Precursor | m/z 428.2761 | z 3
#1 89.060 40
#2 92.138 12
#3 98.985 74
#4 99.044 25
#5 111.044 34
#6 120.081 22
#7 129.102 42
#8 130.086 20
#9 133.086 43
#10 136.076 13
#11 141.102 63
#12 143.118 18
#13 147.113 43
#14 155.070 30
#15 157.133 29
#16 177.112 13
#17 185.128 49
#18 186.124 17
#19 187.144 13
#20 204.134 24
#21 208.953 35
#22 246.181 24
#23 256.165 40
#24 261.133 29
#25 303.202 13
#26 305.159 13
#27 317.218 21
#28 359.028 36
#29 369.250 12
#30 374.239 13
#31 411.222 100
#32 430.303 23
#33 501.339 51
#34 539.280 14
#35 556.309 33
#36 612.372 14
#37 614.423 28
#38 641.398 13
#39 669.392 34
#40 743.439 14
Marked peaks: y1-H2O = 129.102; y1-NH3 = 130.086; b2-H2O++ = 141.102; y1 = 147.113; b3-NH3++ = 177.112; b1 = 186.124; y2 = 246.181; internal ALA = 256.165; y3 = 317.218; internal IALA = 369.250; y4 = 430.303; y5 = 501.339; b5-NH3 = 539.280; b5 = 556.309; y6 = 614.423; a6 = 641.398; b6 = 669.392
Likeliest peptide: (cam)-KIAEGIIALAVK (confidence 55%) or K(cam)IAEGIIALAVK (confidence 30%)
From protein: Large ribosomal subunit protein bL17 (rplQ, C7GCX2)
Location: 43-54

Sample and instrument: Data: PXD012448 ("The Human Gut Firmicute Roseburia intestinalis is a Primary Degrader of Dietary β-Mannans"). Taxon: Roseburia intestinalis L1-82. Sample conditions: strain: L1-82; genome: PRJNA30005; medium: YCFA with 0.5% acetylated galactoglucomannan; time: mid-exponential phase. The protease used was trypsin. Instrument and fragmentation method: Q Exactive, HCD.